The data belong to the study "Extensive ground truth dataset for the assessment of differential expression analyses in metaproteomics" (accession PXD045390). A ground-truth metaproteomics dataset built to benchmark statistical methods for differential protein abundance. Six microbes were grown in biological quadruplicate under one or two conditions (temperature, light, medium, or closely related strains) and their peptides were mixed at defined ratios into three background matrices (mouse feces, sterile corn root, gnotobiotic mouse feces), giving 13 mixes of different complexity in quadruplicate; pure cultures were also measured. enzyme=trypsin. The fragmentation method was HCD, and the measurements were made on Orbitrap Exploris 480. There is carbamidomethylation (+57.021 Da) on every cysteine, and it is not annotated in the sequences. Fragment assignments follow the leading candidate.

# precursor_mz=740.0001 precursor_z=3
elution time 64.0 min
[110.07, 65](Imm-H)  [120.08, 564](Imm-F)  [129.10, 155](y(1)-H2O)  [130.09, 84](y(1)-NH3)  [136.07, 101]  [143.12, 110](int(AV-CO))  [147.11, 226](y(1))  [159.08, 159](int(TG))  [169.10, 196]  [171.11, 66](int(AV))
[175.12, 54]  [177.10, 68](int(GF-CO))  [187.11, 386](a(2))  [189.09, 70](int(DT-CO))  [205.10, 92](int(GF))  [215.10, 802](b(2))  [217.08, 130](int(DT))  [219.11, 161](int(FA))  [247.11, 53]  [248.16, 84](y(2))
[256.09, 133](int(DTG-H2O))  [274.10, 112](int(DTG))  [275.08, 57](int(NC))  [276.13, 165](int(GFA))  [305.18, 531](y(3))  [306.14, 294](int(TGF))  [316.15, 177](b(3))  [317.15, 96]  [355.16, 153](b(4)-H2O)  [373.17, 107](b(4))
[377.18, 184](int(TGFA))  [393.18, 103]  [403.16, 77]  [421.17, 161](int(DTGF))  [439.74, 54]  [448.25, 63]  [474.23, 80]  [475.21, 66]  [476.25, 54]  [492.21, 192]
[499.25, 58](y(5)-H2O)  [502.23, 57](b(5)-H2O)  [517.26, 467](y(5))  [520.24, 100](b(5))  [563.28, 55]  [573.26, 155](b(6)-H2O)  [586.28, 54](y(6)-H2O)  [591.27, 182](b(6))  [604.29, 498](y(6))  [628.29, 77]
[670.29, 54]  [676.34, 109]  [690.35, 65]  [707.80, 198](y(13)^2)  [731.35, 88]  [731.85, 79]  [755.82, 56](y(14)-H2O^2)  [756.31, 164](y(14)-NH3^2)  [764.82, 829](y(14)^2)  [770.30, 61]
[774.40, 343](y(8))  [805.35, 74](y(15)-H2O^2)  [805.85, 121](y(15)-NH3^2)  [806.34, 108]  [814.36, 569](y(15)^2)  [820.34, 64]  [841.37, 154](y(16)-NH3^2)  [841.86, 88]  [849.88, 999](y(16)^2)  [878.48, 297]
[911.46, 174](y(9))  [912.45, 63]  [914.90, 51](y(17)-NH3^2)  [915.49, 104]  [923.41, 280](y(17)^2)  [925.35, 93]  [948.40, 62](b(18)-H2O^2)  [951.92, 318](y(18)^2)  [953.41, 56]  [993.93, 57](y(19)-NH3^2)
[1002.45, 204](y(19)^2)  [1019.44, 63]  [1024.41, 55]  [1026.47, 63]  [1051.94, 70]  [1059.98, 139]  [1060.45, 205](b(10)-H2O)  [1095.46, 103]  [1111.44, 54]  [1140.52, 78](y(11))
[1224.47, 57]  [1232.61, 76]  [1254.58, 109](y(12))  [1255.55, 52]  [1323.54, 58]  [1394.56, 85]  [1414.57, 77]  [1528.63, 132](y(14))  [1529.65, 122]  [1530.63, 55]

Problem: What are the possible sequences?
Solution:
  VDTGFAVNCNNDHGISPDGTK, near certain

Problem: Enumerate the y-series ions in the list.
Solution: y1, y2, y3, y5, y6, y8, y9, y11, y12, y13, y14, y15, y16, y17, y18 and y19.

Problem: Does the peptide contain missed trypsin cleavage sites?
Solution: No, none.